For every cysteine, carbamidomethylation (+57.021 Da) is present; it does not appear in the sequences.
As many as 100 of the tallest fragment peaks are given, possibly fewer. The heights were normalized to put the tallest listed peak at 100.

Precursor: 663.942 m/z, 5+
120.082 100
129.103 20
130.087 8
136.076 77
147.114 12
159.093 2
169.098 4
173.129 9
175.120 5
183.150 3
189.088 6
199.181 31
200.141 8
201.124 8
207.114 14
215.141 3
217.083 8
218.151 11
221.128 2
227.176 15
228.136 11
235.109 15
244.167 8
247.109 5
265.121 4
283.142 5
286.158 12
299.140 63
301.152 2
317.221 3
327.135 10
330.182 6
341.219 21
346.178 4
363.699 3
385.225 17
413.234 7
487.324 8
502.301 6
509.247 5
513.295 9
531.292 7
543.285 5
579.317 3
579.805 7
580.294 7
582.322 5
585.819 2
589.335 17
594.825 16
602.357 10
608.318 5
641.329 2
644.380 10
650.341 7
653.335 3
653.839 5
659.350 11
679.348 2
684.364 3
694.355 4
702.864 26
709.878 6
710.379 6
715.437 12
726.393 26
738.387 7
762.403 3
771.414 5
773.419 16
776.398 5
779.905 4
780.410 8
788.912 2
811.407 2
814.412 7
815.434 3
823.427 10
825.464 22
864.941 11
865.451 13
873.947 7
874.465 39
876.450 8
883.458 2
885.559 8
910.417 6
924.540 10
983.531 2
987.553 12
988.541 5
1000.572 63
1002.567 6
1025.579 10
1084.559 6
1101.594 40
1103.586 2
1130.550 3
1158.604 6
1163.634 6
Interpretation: FSIN[+0.9840]GKPIYHFLGTSTFSEYTVVHSGQVAK [90%]
Calculated mass: 3314.6612 Da | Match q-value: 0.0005 | Observed mass: 3314.674 Da | Order not shown by the fragments: F1-S2, I3-H10, S15-T16, G26-Q27
Annotated peaks:
147.114 → y1
218.151 → y2
317.221 → y3
502.301 → y5
589.335 → y6
726.393 → y7
363.699 → y7²⁺
825.464 → y8
413.234 → y8²⁺
924.540 → y9
1025.579 → y10
513.295 → y10²⁺
594.825 → y11²⁺
659.350 → y12²⁺
702.864 → y13²⁺
776.398 → y14²⁺
235.109 → b2
1158.604 → b10
579.805 → b10²⁺
653.335 → b11²⁺
709.878 → b12²⁺
738.387 → b13²⁺
788.912 → b14²⁺
129.103 → y1-H2O
130.087 → y1-NH3
200.141 → y2-H2O
201.124 → y2-NH3
585.819 → y11-H2O²⁺
650.341 → y12-H2O²⁺
694.355 → y13-NH3²⁺
330.182 → b3-H2O
779.905 → b14-H2O²⁺
780.410 → b14-NH3²⁺
823.427 → b15-H2O²⁺
873.947 → b16-H2O²⁺
207.114 → a2
189.088 → internal-TS
217.083 → internal-SE
228.136 → internal-QV
247.109 → internal-YT-H2O
265.121 → internal-YT
301.152 → internal-N[+0.9840]GK
120.082 → immonium F
136.076 → immonium Y
710.379 → b12²⁺ isotope

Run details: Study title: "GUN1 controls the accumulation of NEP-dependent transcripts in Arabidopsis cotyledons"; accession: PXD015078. Sampled organism(s): Arabidopsis thaliana. Sample details: strain: Col-0; genotype: wild type; material: seedlings (cotyledons); treatment: none (no lincomycin); time: 6 days after sowing; extract: soluble protein fraction. Cleavage enzyme: trypsin. These spectra were measured on Q Exactive.